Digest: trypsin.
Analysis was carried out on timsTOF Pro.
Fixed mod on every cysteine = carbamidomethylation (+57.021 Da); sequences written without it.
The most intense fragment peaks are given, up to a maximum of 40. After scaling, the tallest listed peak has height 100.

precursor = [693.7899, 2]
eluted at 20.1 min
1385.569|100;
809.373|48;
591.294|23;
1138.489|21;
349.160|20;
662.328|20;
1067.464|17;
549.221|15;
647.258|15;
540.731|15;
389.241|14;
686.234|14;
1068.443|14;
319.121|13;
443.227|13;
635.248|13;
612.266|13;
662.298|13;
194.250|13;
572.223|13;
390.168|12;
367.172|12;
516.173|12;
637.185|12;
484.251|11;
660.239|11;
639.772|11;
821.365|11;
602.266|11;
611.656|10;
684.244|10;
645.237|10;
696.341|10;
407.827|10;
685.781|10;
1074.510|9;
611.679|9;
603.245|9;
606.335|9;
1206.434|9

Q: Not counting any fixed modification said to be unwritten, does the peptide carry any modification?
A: Yes. Present: oxidation on M1 and oxidation on M6.

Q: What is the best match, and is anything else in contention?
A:
  M(+15.99)TAEEM(+15.99)ASDELK (confidence 0.99)

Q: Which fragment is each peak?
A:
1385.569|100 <?>;
809.373|48 <y7>;
591.294|23 <y5>;
1138.489|21 <y10>;
349.160|20 <?>;
662.328|20 <y6>;
1067.464|17 <y9>;
549.221|15 <?>;
647.258|15 <?>;
540.731|15 <?>;
389.241|14 <y3>;
686.234|14 <?>;
1068.443|14 <?>;
319.121|13 <?>;
443.227|13 <?>;
635.248|13 <?>;
612.266|13 <?>;
662.298|13 <?>;
194.250|13 <?>;
572.223|13 <?>;
390.168|12 <?>;
367.172|12 <?>;
516.173|12 <?>;
637.185|12 <?>;
484.251|11 <?>;
660.239|11 <?>;
639.772|11 <?>;
821.365|11 <?>;
602.266|11 <?>;
611.656|10 <?>;
684.244|10 <?>;
645.237|10 <?>;
696.341|10 <?>;
407.827|10 <?>;
685.781|10 <?>;
1074.510|9 <?>;
611.679|9 <?>;
603.245|9 <?>;
606.335|9 <?>;
1206.434|9 <?>